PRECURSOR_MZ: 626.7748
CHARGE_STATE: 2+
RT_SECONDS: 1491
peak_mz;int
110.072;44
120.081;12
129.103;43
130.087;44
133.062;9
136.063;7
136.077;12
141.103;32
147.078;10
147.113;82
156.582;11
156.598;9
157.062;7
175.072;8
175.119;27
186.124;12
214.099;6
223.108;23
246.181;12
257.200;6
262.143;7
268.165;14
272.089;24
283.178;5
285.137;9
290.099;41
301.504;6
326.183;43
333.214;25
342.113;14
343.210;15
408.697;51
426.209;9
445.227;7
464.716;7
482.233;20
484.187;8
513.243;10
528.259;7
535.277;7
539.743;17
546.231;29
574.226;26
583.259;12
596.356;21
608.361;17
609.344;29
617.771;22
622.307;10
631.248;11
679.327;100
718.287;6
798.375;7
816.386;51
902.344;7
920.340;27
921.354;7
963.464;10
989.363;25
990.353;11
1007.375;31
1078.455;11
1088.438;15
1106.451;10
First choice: SSDFHGSSDSVK
Confidence: 0.99
Next best: none
Elemental formula: C51H77N15O22
Monoisotopic mass: 1251.5368 Da
Mass error: -1.4 ppm
Bonds covered: 10 of 11
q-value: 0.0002
Organism: Gallus gallus
Annotation:
679.327: y7
147.113: y1
816.386: y8
408.697: y8^2
130.087: y1-17
110.072: imm. H
129.103: y1-18
290.099: b3
1007.375: b10
546.231: a5
920.340: b9
574.226: b5
333.214: y3
989.363: b10-18
272.089: b3-18
617.771: parent-18^2
482.233: y9^2
539.743: y10^2
1088.438: b11-18
120.081: imm. F
246.181: y2
583.259: y11^2
631.248: b6
622.307: y6
1106.451: b11
963.464: y9
147.078: a2
285.137: internal-FH
175.072: b2
157.062: b2-18
902.344: b9-18
535.277: y5
798.375: y8-18
718.287: b7

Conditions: Sample conditions: organism: Gallus gallus; fraction: high-pH fraction 7. The sample was digested using trypsin. MS2 spectra: HCD, acquired on Q Exactive.